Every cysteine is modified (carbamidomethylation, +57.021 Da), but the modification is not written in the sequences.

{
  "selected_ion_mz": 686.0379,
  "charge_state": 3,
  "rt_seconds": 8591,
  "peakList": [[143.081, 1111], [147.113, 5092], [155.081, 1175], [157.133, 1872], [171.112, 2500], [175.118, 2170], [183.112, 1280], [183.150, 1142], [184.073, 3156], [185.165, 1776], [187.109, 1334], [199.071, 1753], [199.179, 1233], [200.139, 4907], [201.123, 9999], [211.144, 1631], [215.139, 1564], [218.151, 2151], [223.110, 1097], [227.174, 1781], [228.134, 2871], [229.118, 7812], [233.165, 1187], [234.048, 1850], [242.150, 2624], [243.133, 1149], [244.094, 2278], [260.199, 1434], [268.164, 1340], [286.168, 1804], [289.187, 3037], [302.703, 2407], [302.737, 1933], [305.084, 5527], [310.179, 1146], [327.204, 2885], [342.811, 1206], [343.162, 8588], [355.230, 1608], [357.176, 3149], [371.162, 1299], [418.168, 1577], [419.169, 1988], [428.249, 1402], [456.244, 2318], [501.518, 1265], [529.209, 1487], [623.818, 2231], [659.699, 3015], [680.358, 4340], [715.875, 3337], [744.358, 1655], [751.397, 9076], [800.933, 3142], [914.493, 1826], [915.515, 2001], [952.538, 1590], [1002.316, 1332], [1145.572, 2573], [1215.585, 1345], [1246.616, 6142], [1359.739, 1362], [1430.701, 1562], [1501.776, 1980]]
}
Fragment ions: 147.113 y1 +K; 218.151 y2 +A; 289.187 y3 +A; 915.515 y8; 1145.572 y10 +DD; 1246.616 y11 +T; 623.818 y11++; 680.358 y12++ +I; 715.875 y13++ +A; 1501.776 y14 +A; 751.397 y14++; 800.933 y15++ +V; 914.493 y17++ +NL; 229.118 b2 +VE; 343.162 b3 +N; 456.244 b4 +L; 200.139 y2-H2O; 201.123 a2; 428.249 a4; 143.081 int. AA; 171.112 int. VA; 215.139 int. IT; 228.134 int. NL; 242.150 int. VAA; 243.133 int. LE; 244.094 int. EN; 327.204 int. NLV; 357.176 int. ENL
Top hit: VENLVAAITDDLERVEAAK
Chance of being right: 99%
Modified residues: none
Chemical formula: C88H150N24O32
Precursor mass error: +3.4 ppm
Intensity explained: 62%
Bond coverage: 12 of 18
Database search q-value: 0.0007
Precursor neutral mass: 2055.092 Da
Stretches of unproven order: V1-E2, L12-E16

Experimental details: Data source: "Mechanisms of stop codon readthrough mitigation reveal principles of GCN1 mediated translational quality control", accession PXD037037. The study covers Caenorhabditis elegans and Homo sapiens. Protease: trypsin. The peptide ions were fragmented by HCD; the mass spectrometer was Q Exactive HF.